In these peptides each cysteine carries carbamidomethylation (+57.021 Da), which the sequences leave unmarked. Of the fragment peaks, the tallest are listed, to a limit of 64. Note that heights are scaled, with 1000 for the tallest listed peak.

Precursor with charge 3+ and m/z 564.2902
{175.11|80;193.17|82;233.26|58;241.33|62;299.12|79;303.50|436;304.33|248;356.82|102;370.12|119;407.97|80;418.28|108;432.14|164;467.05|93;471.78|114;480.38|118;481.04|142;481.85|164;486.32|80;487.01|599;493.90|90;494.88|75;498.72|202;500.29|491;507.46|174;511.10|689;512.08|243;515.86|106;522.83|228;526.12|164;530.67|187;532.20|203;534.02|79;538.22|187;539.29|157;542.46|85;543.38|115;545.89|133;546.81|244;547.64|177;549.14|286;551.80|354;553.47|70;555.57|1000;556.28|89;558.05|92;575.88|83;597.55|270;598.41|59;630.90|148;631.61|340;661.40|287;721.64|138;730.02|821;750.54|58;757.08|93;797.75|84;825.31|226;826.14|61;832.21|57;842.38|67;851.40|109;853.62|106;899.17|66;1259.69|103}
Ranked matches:
1) TMHKAYQEAAQEKR (very strong, 99%)
Calculated monoisotopic mass: 1689.8257 Da | Mass error: +13.6 ppm | Matched intensity: 22% | Backbone bonds with an ion: 7 of 13 | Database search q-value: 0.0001 | Residues the ladder does not order: T1-M2, A5-A9, A10-Q11
Assigned peaks:
y1	175.11
b2	233.26
y2	303.50
y8^2 or b4-18	480.38
b8-18^2	486.32
y4-18	542.46
y10^2	597.55
y5	631.61
y11^2	661.40
y12^2	730.02
b11	1259.69

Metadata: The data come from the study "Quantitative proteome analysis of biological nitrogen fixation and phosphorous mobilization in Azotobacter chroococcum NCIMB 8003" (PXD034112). Cells washed in phosphate buffer, sonicated, proteins precipitated with 2D Clean-Up kit, resuspended in urea buffer; label-free LC-MS/MS on Orbitrap Fusion. The protease here was trypsin. Mass spectrometer: Orbitrap Fusion. Fragmentation method: CID. Low-resolution MS/MS; allow 0.5 m/z on fragment masses.